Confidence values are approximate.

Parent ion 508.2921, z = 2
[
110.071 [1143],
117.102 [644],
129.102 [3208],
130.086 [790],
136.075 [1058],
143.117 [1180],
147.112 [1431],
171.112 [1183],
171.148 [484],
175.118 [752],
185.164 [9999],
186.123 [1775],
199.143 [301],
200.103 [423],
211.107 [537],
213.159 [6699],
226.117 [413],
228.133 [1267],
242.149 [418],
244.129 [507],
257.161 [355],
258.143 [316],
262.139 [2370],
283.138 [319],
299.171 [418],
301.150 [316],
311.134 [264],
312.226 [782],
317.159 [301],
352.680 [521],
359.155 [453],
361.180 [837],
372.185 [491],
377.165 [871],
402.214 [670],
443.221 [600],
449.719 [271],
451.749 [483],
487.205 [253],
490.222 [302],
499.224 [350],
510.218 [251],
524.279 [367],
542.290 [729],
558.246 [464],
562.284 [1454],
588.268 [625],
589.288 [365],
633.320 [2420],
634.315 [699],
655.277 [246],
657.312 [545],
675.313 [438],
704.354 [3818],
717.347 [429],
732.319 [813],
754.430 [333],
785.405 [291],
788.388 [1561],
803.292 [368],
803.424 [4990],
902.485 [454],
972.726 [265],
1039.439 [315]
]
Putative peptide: LVVAAGKDDK - 99%
Chemical formula: C44H78N12O15
Calculated monoisotopic mass: 1014.5710 Da
Error: -1.3 ppm
Backbone bonds with an ion: 8 of 9
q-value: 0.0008
Neutral mass: 1014.570 Da
Order taken from the database: G6-K7
Annotated peaks: [(147.112, "y1"), (262.139, "y2"), (377.165, "y3"), (562.284, "y5"), (633.320, "y6"), (317.159, "y6 2+"), (704.354, "y7"), (352.680, "y7 2+"), (803.424, "y8"), (402.214, "y8 2+"), (902.485, "y9"), (451.749, "y9 2+"), (213.159, "b2"), (312.226, "b3"), (129.102, "y1-H2O"), (130.086, "y1-NH3"), (244.129, "y2-H2O"), (359.155, "y3-H2O"), (785.405, "y8-H2O"), (185.164, "a2"), (143.117, "int VA-CO"), (171.112, "int VA"), (171.148, "int VV-CO"), (186.123, "int GK"), (199.143, "int VV"), (200.103, "int AAG"), (242.149, "int VAA"), (257.161, "int AGK"), (301.150, "int GKD"), (372.185, "int AGKD")]
Probable second peptide in the scan: VQAQVEGER, charge 2, m/z 508.26; its peaks: y1 175.118, b2 228.133, b3 299.171, y3 361.180, y4 490.222, y5 589.288, y6 717.347, y7 788.388

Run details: The peptides result from digestion with trypsin. Instrument = Q Exactive; fragmentation = HCD.